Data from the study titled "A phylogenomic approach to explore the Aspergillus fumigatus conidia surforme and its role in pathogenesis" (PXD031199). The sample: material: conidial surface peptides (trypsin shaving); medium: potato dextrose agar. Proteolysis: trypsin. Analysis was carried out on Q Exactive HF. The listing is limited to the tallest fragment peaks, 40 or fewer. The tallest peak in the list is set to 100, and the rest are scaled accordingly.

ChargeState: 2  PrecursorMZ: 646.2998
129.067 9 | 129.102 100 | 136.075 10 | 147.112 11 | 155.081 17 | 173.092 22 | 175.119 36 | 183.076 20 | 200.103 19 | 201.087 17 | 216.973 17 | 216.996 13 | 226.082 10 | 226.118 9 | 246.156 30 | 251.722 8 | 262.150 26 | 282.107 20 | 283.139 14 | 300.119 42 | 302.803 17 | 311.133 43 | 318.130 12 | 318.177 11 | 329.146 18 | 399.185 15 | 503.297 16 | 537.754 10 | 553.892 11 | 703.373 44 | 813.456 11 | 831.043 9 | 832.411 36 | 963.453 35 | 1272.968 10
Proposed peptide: EAQMEAEKEAR 0.99
Monoisotopic mass: 1290.5874 Da | Mass error: -1.8 ppm | Order not shown by the fragments: E1-A2, A6-E7, K8-E9
Peaks accounted for:
129.067 9 ? | 129.102 100 ? | 136.075 10 ? | 147.112 11 ? | 155.081 17 ? | 173.092 22 a2 | 175.119 36 y1 | 183.076 20 b2-18 | 200.103 19 AQ internal | 201.087 17 b2 | 216.973 17 ? | 216.996 13 ? | 226.082 10 ? | 226.118 9 ? | 246.156 30 y2 | 251.722 8 ? | 262.150 26 ? | 282.107 20 ? | 283.139 14 ? | 300.119 42 ? | 302.803 17 ? | 311.133 43 b3-18 | 318.130 12 ? | 318.177 11 ? | 329.146 18 b3 | 399.185 15 ? | 503.297 16 y4 | 537.754 10 y9-17^2+ | 553.892 11 ? | 703.373 44 y6 | 813.456 11 ? | 831.043 9 ? | 832.411 36 y7 | 963.453 35 y8 | 1272.968 10 ?